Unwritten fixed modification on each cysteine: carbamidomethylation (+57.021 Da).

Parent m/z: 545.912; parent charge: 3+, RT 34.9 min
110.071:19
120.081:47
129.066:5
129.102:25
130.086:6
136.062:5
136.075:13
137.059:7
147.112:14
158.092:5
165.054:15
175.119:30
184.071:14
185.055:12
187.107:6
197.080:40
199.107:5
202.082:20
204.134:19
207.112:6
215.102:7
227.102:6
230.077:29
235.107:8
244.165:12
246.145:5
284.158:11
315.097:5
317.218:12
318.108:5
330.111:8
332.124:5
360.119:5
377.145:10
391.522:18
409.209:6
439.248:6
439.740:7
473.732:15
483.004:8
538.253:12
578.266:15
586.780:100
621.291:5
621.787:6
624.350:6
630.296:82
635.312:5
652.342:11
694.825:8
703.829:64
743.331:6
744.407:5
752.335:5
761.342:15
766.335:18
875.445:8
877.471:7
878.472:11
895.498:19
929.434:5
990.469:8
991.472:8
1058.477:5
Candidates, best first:
  NDFSPEEEEEVRR (almost certain)
Elemental formula: C67H102N20O28; Matched intensity: 55%; Bond coverage: 8 of 12; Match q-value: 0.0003; Stretches of unproven order: E8-R12
Peak annotations: 120.081 is immonium F, 158.092 is y1-NH3, 175.119 is y1, 199.107 is int PE-CO, 202.082 is a2, 207.112 is int FS-CO, 227.102 is int PE, 230.077 is b2, 235.107 is int FS, 360.119 is b3-NH3, 377.145 is b3, 409.209 is y6++, 473.732 is y7++, 538.253 is y8++, 578.266 is y9-NH3++, 586.780 is y9++, 621.291 is y10-H2O++, 621.787 is y10-NH3++, 630.296 is y10++, 694.825 is y11-H2O++, 703.829 is y11++, 752.335 is y12-H2O++, 761.342 is y12++, 929.434 is y7-NH3, 1058.477 is y8-NH3

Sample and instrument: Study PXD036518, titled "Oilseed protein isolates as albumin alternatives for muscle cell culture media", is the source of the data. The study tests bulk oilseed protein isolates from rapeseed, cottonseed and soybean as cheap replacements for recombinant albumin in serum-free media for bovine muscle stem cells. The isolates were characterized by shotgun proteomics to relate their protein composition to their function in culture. Conditions of this sample: organism: Brassica napus; material: rapeseed protein isolate; extract: alkaline extraction, acid precipitation, soluble at pH 7.2, ultrafiltration 3 kDa. enzyme=trypsin. Run on Orbitrap Exploris 480, fragmented with HCD.